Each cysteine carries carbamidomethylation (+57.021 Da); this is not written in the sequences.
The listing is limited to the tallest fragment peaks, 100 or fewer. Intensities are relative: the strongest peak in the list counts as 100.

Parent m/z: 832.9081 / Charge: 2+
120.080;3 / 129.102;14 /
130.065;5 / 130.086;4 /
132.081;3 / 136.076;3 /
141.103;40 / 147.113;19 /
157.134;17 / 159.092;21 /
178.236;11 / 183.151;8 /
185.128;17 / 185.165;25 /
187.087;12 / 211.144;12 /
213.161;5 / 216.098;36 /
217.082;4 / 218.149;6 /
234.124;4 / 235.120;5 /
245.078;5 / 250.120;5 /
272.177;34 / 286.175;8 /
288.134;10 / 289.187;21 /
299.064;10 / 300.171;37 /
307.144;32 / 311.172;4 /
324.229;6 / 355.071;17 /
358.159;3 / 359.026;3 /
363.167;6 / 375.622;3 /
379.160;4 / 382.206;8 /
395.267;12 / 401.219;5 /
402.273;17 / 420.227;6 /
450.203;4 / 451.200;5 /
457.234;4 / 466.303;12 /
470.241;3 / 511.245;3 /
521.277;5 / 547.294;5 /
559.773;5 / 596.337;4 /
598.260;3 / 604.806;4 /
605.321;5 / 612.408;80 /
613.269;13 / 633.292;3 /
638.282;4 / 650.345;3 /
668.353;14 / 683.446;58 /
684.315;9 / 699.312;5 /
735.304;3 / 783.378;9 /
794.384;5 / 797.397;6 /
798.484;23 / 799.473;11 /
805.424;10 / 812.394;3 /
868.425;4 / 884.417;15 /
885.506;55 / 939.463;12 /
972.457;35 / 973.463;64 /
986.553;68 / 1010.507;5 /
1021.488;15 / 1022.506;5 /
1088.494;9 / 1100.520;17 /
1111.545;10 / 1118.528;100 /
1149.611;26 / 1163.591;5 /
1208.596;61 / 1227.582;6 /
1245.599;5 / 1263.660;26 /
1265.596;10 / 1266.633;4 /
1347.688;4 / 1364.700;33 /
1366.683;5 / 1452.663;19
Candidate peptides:
1) ALTNFPHTDFTLCK, probability 99%
Chemical formula: C75H113N19O22S | Monoisotopic mass: 1663.8028 Da | Explained intensity: 25% | Cleavages seen: 13 of 13 | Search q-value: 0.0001 | Neutral mass: 1663.802 Da
Peak labels:
  120.080 imm(F)
  129.102 y1-H2O+
  130.086 y1-NH3+
  147.113 y1+
  157.134 a2+
  185.128 b2+
  286.175 b3+
  307.144 y2+
  363.167 TNF internal
  382.206 b4-H2O+
  420.227 y3+
  511.245 y8++
  521.277 y4+
  547.294 b5+
  559.773 y9++
  598.260 PHTDF internal
  633.292 y10++
  650.345 y5-H2O+
  668.353 y5+
  699.312 PHTDFT internal
  783.378 y6+
  797.397 y13++
  884.417 y7+
  1021.488 y8+
  1100.520 y9-H2O+
  1118.528 y9+
  1227.582 b11-H2O+
  1245.599 b11+
  1265.596 y10+

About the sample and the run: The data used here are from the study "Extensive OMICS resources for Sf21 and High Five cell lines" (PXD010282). The study covers Spodoptera frugiperda and Trichoplusia ni. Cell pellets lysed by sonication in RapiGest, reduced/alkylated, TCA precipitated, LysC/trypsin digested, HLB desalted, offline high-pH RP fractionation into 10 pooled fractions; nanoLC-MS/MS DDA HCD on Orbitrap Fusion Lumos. Digest: trypsin. Where isotope peaks gave a fragment's charge, it was converted to its singly charged m/z.